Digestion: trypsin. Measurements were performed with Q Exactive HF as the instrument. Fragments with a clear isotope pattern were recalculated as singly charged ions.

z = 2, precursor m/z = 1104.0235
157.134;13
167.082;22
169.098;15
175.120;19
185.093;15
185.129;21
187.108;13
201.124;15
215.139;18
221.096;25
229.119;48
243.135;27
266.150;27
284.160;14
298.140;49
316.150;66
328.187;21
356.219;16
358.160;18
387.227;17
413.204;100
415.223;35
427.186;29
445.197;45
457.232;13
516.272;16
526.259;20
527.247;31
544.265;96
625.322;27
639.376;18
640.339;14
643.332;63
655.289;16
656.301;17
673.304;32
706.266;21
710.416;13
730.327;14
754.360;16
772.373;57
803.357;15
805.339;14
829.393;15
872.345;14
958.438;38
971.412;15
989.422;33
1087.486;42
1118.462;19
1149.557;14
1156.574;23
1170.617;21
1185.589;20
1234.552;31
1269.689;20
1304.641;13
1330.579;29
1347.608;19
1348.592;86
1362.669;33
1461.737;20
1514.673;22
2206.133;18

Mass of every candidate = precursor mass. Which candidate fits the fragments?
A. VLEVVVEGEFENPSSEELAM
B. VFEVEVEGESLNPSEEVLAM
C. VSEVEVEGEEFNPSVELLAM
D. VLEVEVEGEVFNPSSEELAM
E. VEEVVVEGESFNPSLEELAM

C, sequence VSEVEVEGEEFNPSVELLAM.

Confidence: firm
Annotated peaks:
int(LA-CO): 157.13
int(PS-H2O): 167.08
b2-H2O: 169.10
int(PS): 185.09
int(LA): 185.13
b2: 187.11
int(EV-CO): 201.12
int(EL-CO): 215.14
y2: 221.10
int(EV): 229.12
int(EL): 243.14
int(PSV-H2O): 266.15
int(PSV): 284.16
b3-H2O: 298.14
b3: 316.15
int(VEV): 328.19
int(ELL): 356.22
int(EVE): 358.16
a4: 387.23
int(PSVE): 413.20
b4: 415.22
int(SEVE): 445.20
int(EVEV): 457.23
b5: 544.27
b6-H2O: 625.32
int(PSVELL): 639.38
b6: 643.33
b7-H2O: 754.36
b7: 772.37
b8: 829.39
b9: 958.44
b10: 1087.49
b11: 1234.55
b12-H2O: 1330.58
b12: 1348.59
b14-H2O: 1514.67